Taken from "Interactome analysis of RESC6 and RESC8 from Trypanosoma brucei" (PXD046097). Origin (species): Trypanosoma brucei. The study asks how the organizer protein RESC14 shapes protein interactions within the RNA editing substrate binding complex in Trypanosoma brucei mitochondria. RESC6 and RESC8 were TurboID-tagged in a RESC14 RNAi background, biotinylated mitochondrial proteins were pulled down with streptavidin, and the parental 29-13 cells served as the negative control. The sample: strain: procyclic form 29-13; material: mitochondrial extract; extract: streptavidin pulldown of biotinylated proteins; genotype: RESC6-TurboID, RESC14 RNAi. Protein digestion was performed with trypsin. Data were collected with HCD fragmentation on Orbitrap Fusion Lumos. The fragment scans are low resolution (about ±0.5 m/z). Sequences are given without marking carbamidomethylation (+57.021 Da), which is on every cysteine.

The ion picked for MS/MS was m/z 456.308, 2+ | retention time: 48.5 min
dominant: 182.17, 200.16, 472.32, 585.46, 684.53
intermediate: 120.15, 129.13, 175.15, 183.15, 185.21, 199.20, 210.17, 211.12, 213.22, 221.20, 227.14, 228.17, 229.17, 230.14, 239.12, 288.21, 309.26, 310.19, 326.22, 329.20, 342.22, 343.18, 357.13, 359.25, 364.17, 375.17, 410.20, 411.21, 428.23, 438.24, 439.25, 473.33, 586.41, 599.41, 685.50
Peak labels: y6 (684.53), y4 (472.32), y5 (585.46), a2 (200.16), y1 (175.15), b2-H2O (210.17), b2 (228.17), y6+i (685.50), y3 (359.25), b3-NH3 (310.19), y5+i (586.41), y3-NH3 (342.22), b3-H2O (309.26), y4+i (473.33)
Putative peptide: QVVIILAR - 0.99
Backbone bonds with an ion: 5 of 7
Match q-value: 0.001
Observed mass: 910.601 Da
Residues the ladder does not order: Q1-V2, L6-A7